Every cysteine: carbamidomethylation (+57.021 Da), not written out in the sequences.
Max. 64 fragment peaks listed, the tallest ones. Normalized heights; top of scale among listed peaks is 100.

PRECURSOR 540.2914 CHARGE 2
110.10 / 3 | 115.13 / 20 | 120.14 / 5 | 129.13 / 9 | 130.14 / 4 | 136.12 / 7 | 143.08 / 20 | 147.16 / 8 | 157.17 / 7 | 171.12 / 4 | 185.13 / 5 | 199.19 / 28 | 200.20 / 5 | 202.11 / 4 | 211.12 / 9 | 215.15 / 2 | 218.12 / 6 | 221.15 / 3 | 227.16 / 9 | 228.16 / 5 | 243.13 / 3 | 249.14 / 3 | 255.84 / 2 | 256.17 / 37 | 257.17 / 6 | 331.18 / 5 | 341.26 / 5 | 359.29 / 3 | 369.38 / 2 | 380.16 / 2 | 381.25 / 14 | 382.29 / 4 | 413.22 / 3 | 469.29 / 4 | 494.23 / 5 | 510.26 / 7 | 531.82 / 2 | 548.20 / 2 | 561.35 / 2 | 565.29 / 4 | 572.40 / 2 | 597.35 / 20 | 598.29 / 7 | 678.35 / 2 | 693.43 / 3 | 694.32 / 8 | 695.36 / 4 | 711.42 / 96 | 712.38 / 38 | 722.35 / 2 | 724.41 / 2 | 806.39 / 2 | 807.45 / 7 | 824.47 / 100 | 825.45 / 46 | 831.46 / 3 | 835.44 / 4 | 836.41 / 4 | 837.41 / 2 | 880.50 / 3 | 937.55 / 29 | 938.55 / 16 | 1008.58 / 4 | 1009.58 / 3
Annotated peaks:
147.16	y1 +K
218.12	y2 +A
381.25	y3 +Y
510.26	y4 +E
597.35	y5 +S
711.42	y6 +N
824.47	y7 +I
937.55	y8 +I
469.29	y8²⁺
1008.58	y9 +A
143.08	b2 +AA
256.17	b3 +I
369.38	b4 +I
129.13	y1-H2O
693.43	y6-H2O
694.32	y6-NH3
806.39	y7-H2O
807.45	y7-NH3
115.13	a2
341.26	a4
136.12	immonium Y
382.29	y3 13C
598.29	y5 13C
695.36	y6-NH3 13C
712.38	y6 13C
825.45	y7 13C
938.55	y8 13C
1009.58	y9 13C
ID: AAIINSEYAK (0.99)
Elemental formula: C48H78N12O16 | Precursor mass error: +2.2 ppm | Matched intensity: 77% | Bonds covered: 9 of 9 | Protein: Glutamate--tRNA ligase (gltX, A9A423) | Protein's organism: Nitrosopumilus maritimus | Neutral mass: 1078.568 Da | Stretches of unproven order: none

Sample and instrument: Sample organism: Nitrosopumilus maritimus SCM1. Recorded for this sample: strain: SCM1; material: whole cells; medium: trace metal clean medium with 1 mM ammonia. The protease here was trypsin. Spectra from Orbitrap Fusion. Expect fragment mass errors of up to 0.5 m/z.